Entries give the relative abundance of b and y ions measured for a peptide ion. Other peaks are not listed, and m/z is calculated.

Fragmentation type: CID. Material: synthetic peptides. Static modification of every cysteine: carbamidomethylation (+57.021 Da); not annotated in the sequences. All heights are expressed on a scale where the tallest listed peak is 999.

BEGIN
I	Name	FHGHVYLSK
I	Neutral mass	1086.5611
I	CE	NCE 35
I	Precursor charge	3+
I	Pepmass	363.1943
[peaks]
1. 147.113/40 y1
2. 234.145/81 y2
3. 240.111/149 b4^2+
4. 255.650/40 y4^2+
5. 285.135/310 b2
6. 289.645/122 b5^2+
7. 305.184/283 y5^2+
8. 342.156/40 b3
9. 347.229/324 y3
10. 371.177/122 b6^2+
11. 373.713/27 y6^2+
12. 402.224/999 y7^2+
13. 427.719/135 b7^2+
14. 471.235/594 b8^2+
15. 479.215/486 b4
16. 510.292/526 y4
17. 578.283/108 b5
18. 609.361/135 y5
19. 741.347/40 b6
20. 746.420/13 y6
END

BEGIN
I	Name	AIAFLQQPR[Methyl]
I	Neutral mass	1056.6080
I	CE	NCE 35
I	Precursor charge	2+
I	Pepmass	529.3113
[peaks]
1. 185.128/270 b2
2. 189.135/80 y1
3. 256.166/240 b3
4. 286.187/739 y2
5. 328.198/100 y5^2+
6. 401.732/170 y6^2+
7. 403.234/390 b4
8. 414.246/699 y3
9. 437.251/879 y7^2+
10. 493.793/190 y8^2+
11. 516.318/539 b5
12. 542.305/999 y4
13. 644.377/320 b6
14. 655.389/739 y5
15. 772.435/549 b7
16. 802.457/579 y6
17. 869.488/30 b8
18. 873.494/649 y7
END

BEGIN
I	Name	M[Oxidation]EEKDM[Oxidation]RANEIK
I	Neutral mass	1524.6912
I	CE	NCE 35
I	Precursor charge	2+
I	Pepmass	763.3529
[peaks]
1. 260.197/200 y2
2. 277.085/40 b2
3. 365.714/20 y6^2+
4. 389.239/50 y3
5. 398.646/20 b6^2+
6. 406.128/30 b3
7. 439.232/30 y7^2+
8. 476.697/40 b7^2+
9. 503.282/999 y4
10. 512.215/30 b8^2+
11. 534.223/70 b4
12. 569.237/20 b9^2+
13. 574.320/709 y5
14. 625.314/20 y10^2+
15. 633.758/160 b10^2+
16. 649.250/80 b5
17. 689.835/190 y11^2+
18. 690.300/220 b11^2+
19. 730.421/50 y6
20. 796.285/60 b6
21. 952.386/130 b7
22. 992.483/40 y8
23. 1023.423/160 b8
24. 1120.578/20 y9
25. 1137.466/80 b9
26. 1249.620/160 y10
27. 1266.509/170 b10
28. 1379.593/150 b11
END

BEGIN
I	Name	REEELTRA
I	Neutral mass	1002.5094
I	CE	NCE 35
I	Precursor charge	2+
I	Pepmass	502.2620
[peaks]
1. 286.151/118 b2
2. 379.688/118 b6^2+
3. 415.194/353 b3
4. 424.211/881 y7^2+
5. 457.738/999 b7^2+
6. 460.288/588 y4
7. 544.236/588 b4
8. 589.330/411 y5
9. 657.320/529 b5
10. 718.373/294 y6
11. 758.368/294 b6
12. 847.416/235 y7
END

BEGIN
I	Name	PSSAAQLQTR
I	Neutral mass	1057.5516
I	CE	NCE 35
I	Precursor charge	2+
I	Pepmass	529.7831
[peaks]
1. 175.119/70 y1
2. 185.092/70 b2
3. 272.124/50 b3
4. 276.167/70 y2
5. 343.161/110 b4
6. 358.706/50 y6^2+
7. 394.225/50 y7^2+
8. 404.225/320 y3
9. 414.198/140 b5
10. 437.741/40 y8^2+
11. 481.257/180 y9^2+
12. 517.309/999 y4
13. 542.257/90 b6
14. 645.368/360 y5
15. 655.341/90 b7
16. 716.405/340 y6
17. 783.400/70 b8
18. 787.442/150 y7
19. 874.474/330 y8
20. 884.447/60 b9
21. 961.506/110 y9
END

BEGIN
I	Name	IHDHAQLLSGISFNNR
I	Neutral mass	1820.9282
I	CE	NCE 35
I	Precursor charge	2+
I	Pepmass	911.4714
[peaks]
1. 366.177/100 b3
2. 403.205/50 y3
3. 503.236/80 b4
4. 550.273/90 y4
5. 574.273/160 b5
6. 636.838/10 b12^2+
7. 637.305/470 y5
8. 660.357/10 y12^2+
9. 702.332/190 b6
10. 728.886/250 y13^2+
11. 750.389/100 y6
12. 786.400/200 y14^2+
13. 807.411/310 y7
14. 815.416/340 b7
15. 824.416/20 b15^2+
16. 854.929/270 y15^2+
17. 894.443/999 y8
18. 928.500/300 b8
19. 1007.527/440 y9
20. 1015.532/130 b9
21. 1072.553/60 b10
22. 1120.611/380 y10
23. 1185.637/360 b11
24. 1248.670/430 y11
25. 1272.670/50 b12
26. 1319.707/350 y12
27. 1419.738/30 b13
28. 1456.766/290 y13
29. 1533.781/20 b14
30. 1571.792/220 y14
31. 1647.824/30 b15
END

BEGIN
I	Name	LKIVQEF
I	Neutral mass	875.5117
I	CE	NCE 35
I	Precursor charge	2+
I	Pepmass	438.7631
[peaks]
1. 166.086/440 y1
2. 242.186/639 b2
3. 291.702/10 b5^2+
4. 295.129/220 y2
5. 355.270/120 b3
6. 356.224/150 b6^2+
7. 382.221/60 y6^2+
8. 423.187/809 y3
9. 454.339/729 b4
10. 522.256/120 y4
11. 582.397/470 b5
12. 635.340/999 y5
13. 711.440/779 b6
14. 763.435/60 y6
END

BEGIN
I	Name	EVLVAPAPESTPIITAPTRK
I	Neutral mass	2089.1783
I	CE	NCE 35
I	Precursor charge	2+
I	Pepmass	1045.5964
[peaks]
1. 342.202/40 b3
2. 441.271/40 b4
3. 501.314/100 y4
4. 512.308/80 b5
5. 572.352/60 y5
6. 609.361/20 b6
7. 673.399/110 y6
8. 680.398/40 b7
9. 705.901/280 y13^2+
10. 741.420/40 y14^2+
11. 786.483/70 y7
12. 789.946/639 y15^2+
13. 825.465/480 y16^2+
14. 874.999/170 y17^2+
15. 899.567/20 y8
16. 906.493/20 b9
17. 931.541/110 y18^2+
18. 972.544/10 b19^2+
19. 981.075/40 y19^2+
20. 996.620/250 y9
21. 1094.573/30 b11
22. 1097.668/50 y10
23. 1184.700/130 y11
24. 1313.742/20 y12
25. 1410.795/440 y13
26. 1417.794/30 b14
27. 1481.832/70 y14
28. 1518.841/20 b15
29. 1578.885/999 y15
30. 1589.879/30 b16
31. 1649.922/220 y16
32. 1748.990/10 y17
END